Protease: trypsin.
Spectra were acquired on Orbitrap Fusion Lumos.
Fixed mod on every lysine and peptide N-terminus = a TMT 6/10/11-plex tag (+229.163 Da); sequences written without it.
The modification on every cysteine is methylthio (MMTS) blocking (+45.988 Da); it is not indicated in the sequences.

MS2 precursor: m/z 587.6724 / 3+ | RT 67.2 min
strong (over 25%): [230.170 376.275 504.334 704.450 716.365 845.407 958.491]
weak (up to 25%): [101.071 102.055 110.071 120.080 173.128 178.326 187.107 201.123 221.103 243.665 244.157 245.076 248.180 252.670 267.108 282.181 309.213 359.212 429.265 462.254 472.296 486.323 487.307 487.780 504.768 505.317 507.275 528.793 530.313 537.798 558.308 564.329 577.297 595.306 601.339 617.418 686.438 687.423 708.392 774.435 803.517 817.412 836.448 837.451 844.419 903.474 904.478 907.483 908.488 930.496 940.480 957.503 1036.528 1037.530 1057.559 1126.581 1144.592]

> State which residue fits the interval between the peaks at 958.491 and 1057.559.
The residue matching the gap of 99.068 is valine (V), residue mass 99.068.

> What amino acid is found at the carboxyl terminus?
Lysine [K].

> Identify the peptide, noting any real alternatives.
Q(+0.98)LEDELVSLQK - 99%

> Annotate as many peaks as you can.
| m/z | ion |
|---|---|
| 376.28 | y1+ |
| 504.33 | y2+ |
| 252.67 | y2++ |
| 617.42 | y3+ |
| 309.21 | y3++ |
| 704.45 | y4+ |
| 803.52 | y5+ |
| 359.21 | b1+ |
| 472.30 | b2+ |
| 601.34 | b3+ |
| 716.37 | b4+ |
| 845.41 | b5+ |
| 958.49 | b6+ |
| 1057.56 | b7+ |
| 1144.59 | b8+ |
| 486.32 | y2-H2O+ |
| 487.31 | y2-NH3+ |
| 244.16 | y2-NH3++ |
| 686.44 | y4-H2O+ |
| 687.42 | y4-NH3+ |
| 940.48 | b6-H2O+ |
| 1126.58 | b8-H2O+ |
| 817.41 | a5+ |
| 930.50 | a6+ |
| 173.13 | internal SL-CO |
| 187.11 | internal VS |
| 201.12 | internal SL |
| 245.08 | internal ED |
| 101.07 | imm. Q |
| 102.06 | imm. E |
| 230.17 | cleaved tag |

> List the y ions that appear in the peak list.
y1, y2, y3, y4 and y5.